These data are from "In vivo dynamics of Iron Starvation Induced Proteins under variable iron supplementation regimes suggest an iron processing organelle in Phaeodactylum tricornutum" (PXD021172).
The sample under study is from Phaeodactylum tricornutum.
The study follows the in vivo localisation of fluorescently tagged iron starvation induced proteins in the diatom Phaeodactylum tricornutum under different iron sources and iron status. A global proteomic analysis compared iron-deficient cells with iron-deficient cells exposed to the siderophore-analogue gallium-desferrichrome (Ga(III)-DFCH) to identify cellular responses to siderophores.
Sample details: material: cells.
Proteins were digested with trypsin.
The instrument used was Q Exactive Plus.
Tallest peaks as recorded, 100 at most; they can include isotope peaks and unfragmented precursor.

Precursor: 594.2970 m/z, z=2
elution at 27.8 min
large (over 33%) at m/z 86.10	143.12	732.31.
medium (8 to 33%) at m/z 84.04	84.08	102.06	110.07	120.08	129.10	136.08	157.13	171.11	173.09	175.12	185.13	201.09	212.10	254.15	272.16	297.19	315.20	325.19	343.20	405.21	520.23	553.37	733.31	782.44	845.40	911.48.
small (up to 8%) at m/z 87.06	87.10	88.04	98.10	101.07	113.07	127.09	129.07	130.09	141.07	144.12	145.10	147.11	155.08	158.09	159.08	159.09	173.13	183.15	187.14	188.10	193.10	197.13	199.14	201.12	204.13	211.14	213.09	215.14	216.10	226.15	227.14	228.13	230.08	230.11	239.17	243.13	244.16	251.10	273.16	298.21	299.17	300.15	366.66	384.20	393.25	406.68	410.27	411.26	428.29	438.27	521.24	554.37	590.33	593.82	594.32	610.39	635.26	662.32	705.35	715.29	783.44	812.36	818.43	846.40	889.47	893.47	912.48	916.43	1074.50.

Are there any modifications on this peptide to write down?
No modification to report.

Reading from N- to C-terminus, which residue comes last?
Arginine [R].

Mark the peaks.
175.12 y1 +R
405.21 y3 +TE
520.23 y4 +D
635.26 y5 +D
732.31 y6 +P
366.66 y6(2+)
845.40 y7 +I
916.43 y8 +A
1074.50 y10 +GT
171.11 b2 +LG
272.16 b3 +T
343.20 b4 +A
158.09 y1-17
715.29 y6-17
254.15 b3-18
325.19 b4-18
438.27 b5-18
143.12 a2
244.16 a3
315.20 a4
141.07 int(GT-18)
145.10 int(TA-28)
155.08 int(TA-18)
157.13 int(AI-28)
159.08 int(GT)
173.09 int(TA)
183.15 int(IP-28)
185.13 int(AI)
211.14 int(IP)
212.10 int(GTA-18)
213.09 int(PD)
230.11 int(GTA)
84.04 immonium E-18
86.10 immonium L/I
88.04 immonium D
102.06 immonium E
87.10 immonium L/I M+1
144.12 a2 M+1
273.16 b3 M+1
521.24 y4 M+1
733.31 y6 M+1
846.40 y7 M+1

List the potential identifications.
LGTAIPDDTER
Probability: 99%

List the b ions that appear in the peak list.
b2, b3 and b4.

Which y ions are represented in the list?
y1, y3, y4, y5, y6, y7, y8 and y10.

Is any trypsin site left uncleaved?
It has none.